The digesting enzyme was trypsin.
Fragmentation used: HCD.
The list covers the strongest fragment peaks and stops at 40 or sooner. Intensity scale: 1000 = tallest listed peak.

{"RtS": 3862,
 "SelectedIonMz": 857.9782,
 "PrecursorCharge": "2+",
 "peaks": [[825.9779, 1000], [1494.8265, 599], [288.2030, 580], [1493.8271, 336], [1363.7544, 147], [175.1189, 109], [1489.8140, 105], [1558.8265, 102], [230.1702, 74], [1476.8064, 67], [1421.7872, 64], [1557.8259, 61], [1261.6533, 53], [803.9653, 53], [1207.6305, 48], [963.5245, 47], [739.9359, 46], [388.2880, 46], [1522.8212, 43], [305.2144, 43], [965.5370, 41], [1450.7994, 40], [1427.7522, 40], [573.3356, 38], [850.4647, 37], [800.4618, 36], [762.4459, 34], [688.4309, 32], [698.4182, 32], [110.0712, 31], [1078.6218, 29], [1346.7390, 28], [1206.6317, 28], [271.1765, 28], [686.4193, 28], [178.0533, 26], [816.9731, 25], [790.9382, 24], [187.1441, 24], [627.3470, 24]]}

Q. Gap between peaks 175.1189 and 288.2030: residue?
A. The gap amounts to 113.0841; the matching residue is leucine or isoleucine (L/I) at residue mass 113.0841.

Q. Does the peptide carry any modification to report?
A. Yes, the peptide has oxidation on M3 and a TMTpro tag on K4.

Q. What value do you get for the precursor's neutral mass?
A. It is 1713.942 Da, since (m/z − 1.00728) × 2 gives that value.

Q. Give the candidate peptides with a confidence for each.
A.
- TAM[Oxidation]K[TMTpro]YNLGLDLR (confidence 0.99)

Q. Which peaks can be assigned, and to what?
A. 175.1189 (y1) | 288.2030 (y2) | 573.3356 (y5) | 686.4193 (y6) | 800.4618 (y7) | 963.5245 (y8) | 698.4182 (y9++) | 1427.7522 (b10) | 271.1765 (y2-NH3) | 688.4309 (b4-CH4SO) | 965.5370 (b6-CH4SO) | 1078.6218 (b7-CH4SO) | 1363.7544 (b10-CH4SO) | 1522.8212 (b11-H2O) | 825.9779 (precursor-CH4SO++) | 305.2144 (intact tag)

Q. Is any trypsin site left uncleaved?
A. Missed cleavage count: 1; located after K4.

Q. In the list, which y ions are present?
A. y1, y2, y5, y6, y7, y8 and y9.